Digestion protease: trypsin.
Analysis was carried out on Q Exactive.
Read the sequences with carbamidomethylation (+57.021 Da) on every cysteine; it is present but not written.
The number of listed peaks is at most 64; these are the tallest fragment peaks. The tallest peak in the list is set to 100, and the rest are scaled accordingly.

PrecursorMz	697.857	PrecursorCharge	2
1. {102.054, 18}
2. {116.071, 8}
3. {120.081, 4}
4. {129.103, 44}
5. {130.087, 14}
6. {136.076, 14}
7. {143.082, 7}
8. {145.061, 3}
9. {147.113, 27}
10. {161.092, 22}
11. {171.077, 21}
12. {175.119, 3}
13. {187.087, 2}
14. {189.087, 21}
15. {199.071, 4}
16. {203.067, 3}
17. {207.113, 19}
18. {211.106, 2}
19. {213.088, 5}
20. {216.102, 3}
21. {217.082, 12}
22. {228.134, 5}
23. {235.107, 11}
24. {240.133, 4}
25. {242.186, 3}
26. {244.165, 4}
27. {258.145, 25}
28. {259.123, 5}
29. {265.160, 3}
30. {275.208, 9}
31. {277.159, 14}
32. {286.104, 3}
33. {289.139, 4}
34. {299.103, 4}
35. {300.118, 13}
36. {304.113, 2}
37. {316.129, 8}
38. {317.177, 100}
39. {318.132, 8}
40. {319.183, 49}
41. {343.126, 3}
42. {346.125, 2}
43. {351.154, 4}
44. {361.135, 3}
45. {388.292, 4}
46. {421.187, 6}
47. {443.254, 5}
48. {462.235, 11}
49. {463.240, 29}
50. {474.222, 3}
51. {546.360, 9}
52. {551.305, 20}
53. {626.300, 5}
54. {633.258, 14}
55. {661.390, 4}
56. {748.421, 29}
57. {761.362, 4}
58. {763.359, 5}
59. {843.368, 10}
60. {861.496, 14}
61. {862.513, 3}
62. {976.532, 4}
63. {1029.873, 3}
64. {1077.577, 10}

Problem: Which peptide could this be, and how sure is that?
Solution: {"TSETDLSDSALKK": "99%"}

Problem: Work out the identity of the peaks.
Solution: y1 (147.113), y2 (275.208), y3 (388.292), y5 (546.360), y6 (661.390), y7 (748.421), y9 (976.532), y10 (1077.577), b2 (189.087), b3 (318.132), y1-H2O (129.103), y1-NH3 (130.087), b2-H2O (171.077), b3-H2O (300.118), a2 (161.092), int. ETD (346.125), int. SDSA (361.135), imm E (102.054)